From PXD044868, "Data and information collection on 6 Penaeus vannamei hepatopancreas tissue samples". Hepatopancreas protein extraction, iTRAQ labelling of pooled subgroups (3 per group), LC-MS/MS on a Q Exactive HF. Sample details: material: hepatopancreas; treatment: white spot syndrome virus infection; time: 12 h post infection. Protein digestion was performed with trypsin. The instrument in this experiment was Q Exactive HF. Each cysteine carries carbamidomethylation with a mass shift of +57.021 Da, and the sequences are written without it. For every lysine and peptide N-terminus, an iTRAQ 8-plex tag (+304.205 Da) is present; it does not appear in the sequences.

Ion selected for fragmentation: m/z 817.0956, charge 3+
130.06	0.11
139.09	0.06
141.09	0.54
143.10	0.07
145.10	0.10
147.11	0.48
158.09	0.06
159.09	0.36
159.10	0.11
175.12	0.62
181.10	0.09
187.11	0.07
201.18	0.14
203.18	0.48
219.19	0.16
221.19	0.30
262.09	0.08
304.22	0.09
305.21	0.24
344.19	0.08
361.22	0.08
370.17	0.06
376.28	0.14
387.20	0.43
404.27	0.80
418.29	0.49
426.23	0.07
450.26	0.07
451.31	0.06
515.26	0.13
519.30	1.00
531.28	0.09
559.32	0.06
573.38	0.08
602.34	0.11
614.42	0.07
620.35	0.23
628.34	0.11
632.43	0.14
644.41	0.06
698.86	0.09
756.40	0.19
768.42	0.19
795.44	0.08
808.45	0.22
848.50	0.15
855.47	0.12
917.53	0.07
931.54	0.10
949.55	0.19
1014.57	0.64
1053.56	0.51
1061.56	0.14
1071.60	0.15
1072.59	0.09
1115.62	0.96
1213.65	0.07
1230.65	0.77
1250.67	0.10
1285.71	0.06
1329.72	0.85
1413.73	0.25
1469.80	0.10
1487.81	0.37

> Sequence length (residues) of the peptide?
Length: 18 residues.

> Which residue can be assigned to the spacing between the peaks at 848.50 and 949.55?
The gap amounts to 101.05; the matching residue is threonine (T) at residue mass 101.05.

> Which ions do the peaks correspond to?
175.12 → y1 +R
387.20 → y3 +PD
515.26 → y4 +Q
628.34 → y5 +I
756.40 → y6 +Q
855.47 → y7 +V
1053.56 → y9 +PT
418.29 → b1 +I
632.43 → b3 +TI
848.50 → b5 +SE
949.55 → b6 +T
158.09 → y1-NH3
370.17 → y3-NH3
614.42 → b3-H2O
931.54 → b6-H2O
426.23 → internal-PTVQ
159.09 → W immonium

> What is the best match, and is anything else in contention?
ITISETWNM[Oxidation]PTVQIQPDR
Conf.: very strong, 99%
Runners-up: none found

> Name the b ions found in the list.
b1, b3, b5 and b6.

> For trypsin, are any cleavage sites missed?
No.